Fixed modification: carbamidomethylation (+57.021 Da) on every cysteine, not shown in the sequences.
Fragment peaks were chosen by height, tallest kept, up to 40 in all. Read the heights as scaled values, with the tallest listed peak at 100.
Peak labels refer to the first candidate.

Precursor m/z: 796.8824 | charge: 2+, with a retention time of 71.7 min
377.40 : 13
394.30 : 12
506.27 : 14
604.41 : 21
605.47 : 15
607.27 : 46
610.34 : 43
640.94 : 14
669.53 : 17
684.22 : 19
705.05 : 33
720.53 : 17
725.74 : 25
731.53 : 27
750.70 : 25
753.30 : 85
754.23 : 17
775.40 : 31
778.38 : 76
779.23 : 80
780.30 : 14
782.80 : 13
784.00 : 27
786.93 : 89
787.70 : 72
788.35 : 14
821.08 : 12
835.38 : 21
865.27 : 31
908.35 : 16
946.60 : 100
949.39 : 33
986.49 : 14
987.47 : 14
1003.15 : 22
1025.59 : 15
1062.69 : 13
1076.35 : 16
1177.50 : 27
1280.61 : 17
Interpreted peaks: y5+ 607.27; y8+ 949.39; y12++ 705.05; y10+ 1177.50; y7+ 835.38; y11++ 669.53; y6+ 720.53; y4+ 506.27; b9+ 986.49
Proposed peptide: LAACDLNDITETTR
How sure: firm
Formula: C64H109N19O26S
Intensity explained: 18%
Bond coverage: 8 of 13
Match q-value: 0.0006
From protein: Leucine carboxyl methyltransferase 1 (PPM1, Q04081)
Protein positions: 171-184

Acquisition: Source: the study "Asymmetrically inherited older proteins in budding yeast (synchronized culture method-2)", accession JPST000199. Sample: Saccharomyces cerevisiae. Sample conditions: run type: fraction series; material: daughter cells; time: one synchronized cell cycle from virgin G1 cells; fraction: 2. The digest was prepared with trypsin. MS/MS acquired on LTQ Orbitrap. The fragment scans are low resolution (about ±0.5 m/z).